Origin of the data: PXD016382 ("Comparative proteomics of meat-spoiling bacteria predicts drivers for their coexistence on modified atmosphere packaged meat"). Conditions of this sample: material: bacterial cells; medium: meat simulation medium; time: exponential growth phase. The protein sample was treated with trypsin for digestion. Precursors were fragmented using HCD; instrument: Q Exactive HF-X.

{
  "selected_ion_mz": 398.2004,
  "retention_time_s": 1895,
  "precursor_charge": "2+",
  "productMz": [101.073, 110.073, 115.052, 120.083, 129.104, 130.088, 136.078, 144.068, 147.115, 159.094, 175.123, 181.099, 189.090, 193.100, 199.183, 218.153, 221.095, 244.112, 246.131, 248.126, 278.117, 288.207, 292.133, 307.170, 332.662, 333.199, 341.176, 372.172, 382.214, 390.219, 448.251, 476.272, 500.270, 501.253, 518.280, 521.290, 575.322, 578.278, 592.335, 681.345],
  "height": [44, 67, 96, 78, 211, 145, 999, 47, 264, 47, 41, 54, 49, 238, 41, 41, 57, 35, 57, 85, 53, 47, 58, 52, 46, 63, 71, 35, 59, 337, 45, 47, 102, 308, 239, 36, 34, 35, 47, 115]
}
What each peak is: y1 +K at 147.115, y2 +W at 333.199, y3 +G at 390.219, y4 +Q at 518.280, y5 +Y at 681.345, y5²⁺ at 341.176, b2 +GG at 115.052, b3 +Y at 278.117, y1-H2O at 129.104, y1-NH3 at 130.088, y4-H2O at 500.270, y4-NH3 at 501.253, y5-NH3²⁺ at 332.662, internal GY-CO at 193.100, internal GY at 221.095, internal GW at 244.112, internal YQ at 292.133, internal QGW at 372.172, immonium Q at 101.073, immonium Y at 136.078, immonium W at 159.094
Best candidate: GGYQGWK (95%)
Elemental formula: C37H50N10O10
Error: +19.0 ppm
Matched intensity: 79%
Cleavages seen: 5 of 6
Neutral mass: 794.386 Da
Order taken from the database: none